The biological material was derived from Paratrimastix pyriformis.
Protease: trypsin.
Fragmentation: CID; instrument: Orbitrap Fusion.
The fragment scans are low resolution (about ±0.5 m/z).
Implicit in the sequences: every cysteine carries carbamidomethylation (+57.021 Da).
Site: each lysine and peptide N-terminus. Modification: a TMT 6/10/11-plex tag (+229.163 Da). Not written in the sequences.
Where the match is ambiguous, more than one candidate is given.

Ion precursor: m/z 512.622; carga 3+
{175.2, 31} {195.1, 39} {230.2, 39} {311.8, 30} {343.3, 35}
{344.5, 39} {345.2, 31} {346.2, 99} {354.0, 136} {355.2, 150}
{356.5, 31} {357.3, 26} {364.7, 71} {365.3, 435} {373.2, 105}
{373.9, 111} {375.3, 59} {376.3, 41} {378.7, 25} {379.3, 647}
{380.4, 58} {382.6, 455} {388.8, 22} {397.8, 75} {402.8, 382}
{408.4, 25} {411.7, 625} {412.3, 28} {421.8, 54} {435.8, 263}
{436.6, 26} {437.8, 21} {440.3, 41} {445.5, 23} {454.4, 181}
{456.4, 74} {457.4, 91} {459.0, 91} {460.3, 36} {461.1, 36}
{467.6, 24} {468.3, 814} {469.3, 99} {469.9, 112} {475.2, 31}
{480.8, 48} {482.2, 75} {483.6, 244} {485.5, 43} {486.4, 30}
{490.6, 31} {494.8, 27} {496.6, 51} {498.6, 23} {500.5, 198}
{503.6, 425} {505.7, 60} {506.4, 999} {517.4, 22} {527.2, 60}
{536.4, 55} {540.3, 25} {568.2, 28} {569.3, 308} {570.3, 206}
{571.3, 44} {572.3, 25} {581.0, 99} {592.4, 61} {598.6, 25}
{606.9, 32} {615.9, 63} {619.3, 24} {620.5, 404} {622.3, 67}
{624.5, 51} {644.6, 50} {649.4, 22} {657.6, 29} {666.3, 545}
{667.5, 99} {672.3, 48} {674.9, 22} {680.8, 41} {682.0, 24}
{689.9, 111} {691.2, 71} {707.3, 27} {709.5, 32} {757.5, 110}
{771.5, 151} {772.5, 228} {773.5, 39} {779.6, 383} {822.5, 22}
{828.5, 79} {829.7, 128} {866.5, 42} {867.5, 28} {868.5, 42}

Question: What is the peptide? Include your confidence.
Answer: LNYHLYQSLR
Estimated probability: 99%

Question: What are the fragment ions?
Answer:
y1 +R	175.2
y3 +SL	375.3
y4 +Q	503.6
y5 +Y	666.3
y6 +L	779.6
y7^2+ +H	459.0
b1 +L	343.3
b2 +N	457.4
b3 +Y	620.5
b4 +H	757.5
b4^2+	379.3
b5^2+ +L	435.8
y5 isotope	667.5

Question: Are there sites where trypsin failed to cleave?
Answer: No site was missed.